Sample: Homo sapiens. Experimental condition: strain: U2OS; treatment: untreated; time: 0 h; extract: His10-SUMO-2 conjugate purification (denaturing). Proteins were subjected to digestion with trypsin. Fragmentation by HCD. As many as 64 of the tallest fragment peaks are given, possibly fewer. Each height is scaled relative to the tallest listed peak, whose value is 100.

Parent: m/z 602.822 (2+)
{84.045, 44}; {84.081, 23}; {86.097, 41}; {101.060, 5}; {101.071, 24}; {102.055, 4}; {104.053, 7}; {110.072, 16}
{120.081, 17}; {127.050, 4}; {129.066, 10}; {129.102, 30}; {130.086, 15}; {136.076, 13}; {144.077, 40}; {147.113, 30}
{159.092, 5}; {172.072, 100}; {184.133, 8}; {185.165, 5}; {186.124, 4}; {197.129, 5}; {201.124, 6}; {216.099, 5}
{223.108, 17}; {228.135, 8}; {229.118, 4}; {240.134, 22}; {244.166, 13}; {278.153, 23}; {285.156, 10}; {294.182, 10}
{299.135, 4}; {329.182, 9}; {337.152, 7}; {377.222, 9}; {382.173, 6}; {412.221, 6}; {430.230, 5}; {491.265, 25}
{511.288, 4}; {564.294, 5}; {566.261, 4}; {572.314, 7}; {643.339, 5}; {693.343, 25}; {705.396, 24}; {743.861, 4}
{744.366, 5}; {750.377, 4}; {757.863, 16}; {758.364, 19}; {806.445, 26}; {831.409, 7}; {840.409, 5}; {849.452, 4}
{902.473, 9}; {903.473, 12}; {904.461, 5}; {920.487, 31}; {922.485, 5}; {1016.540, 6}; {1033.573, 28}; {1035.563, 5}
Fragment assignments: 84.045 = immonium Q-NH3 | 84.081 = immonium K-NH3 | 86.097 = immonium L/I | 101.071 = immonium Q | 104.053 = immonium M | 129.102 = y1-H2O | 130.086 = y1-NH3 | 144.077 = a1 | 147.113 = y1 | 172.072 = b1 | 216.099 = internal NT | 228.135 = internal LN | 278.153 = y2 | 285.156 = b2 | 329.182 = internal LNT | 377.222 = y3 | 382.173 = b3-NH3 | 430.230 = internal LNTT | 491.265 = y4 | 705.396 = y6 | 806.445 = y7 | 902.473 = y8-H2O | 920.487 = y8 | 1016.540 = y9-NH3 | 1033.573 = y9
Leading candidate: (carb)-QLNTTINVMK
Confidence in the match: 0.99
Modified residues: carbamylation on the N-terminus; Molecular formula: C50H89N15O17S; Calculated monoisotopic mass: 1203.6282 Da; Explained intensity: 64%; Cleavages seen: 8 of 9; Protein match: Myb/SANT-like DNA-binding domain-containing protein 4 (MSANTD4, Q8NCY6); Residues: 35-44; Taxon: Homo sapiens; Neutral mass: 1203.629 Da; Order not fixed by the main ion series: T5-I6